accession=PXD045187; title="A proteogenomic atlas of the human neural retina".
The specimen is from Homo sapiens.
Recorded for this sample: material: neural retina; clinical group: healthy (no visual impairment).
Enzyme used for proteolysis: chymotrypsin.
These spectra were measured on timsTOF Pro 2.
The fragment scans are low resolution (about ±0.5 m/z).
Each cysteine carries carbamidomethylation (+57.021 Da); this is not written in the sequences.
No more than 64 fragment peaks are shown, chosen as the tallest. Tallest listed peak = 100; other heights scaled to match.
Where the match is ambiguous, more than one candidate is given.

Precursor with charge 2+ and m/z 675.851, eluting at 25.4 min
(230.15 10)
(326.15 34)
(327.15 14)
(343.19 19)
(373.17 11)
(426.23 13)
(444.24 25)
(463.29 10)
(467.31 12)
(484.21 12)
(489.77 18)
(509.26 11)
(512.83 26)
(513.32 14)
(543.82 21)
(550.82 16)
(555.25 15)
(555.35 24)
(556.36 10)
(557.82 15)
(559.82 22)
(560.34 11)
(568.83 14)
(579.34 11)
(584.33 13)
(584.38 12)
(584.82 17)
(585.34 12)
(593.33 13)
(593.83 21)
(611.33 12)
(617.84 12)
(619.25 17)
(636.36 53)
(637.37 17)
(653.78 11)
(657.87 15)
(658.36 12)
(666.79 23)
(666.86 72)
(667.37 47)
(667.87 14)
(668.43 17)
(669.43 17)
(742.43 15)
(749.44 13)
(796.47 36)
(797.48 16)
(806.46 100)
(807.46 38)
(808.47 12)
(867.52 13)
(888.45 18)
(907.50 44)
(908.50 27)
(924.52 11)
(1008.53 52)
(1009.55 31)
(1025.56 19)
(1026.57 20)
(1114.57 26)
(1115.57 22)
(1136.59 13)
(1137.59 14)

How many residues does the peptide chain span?
Its length is 13 residues.

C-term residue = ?
Phenylalanine, i.e. F.

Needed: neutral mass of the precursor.
It comes to 1349.687 Da, via (m/z − 1.00728) × 2.

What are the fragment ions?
[(636.36, "y6+"), (749.44, "y7+ +L"), (806.46, "y8+ +G"), (907.50, "y9+ +T"), (1008.53, "y10+ +T"), (1136.59, "y11+ +Q"), (568.83, "y11++"), (343.19, "b3+ +VDQ"), (444.24, "b4+ +T"), (1114.57, "b11+"), (326.15, "b3-NH3+"), (426.23, "b4-H2O+"), (584.33, "b6-H2O+ or b12-H2O++"), (666.86, "precursor-H2O++"), (637.37, "y6+ iso1"), (807.46, "y8+ iso1"), (908.50, "y9+ iso1"), (1009.55, "y10+ iso1"), (1115.57, "b11+ iso1")]

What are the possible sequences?
VDQTTGLSRGVAF (near certain)

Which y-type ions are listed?
y6, y7, y8, y9, y10 and y11.

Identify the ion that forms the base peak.
m/z 806.46, ion y8+, the last 8 residues (GLSRGVAF), charge 1+.

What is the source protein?
ELAV-like protein 1 (ELAVL1, Q15717), residues 139 to 151.

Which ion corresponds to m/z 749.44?
You are looking at y7+ at m/z 749.44, which corresponds to the last 7 residues (LSRGVAF), charge 1+.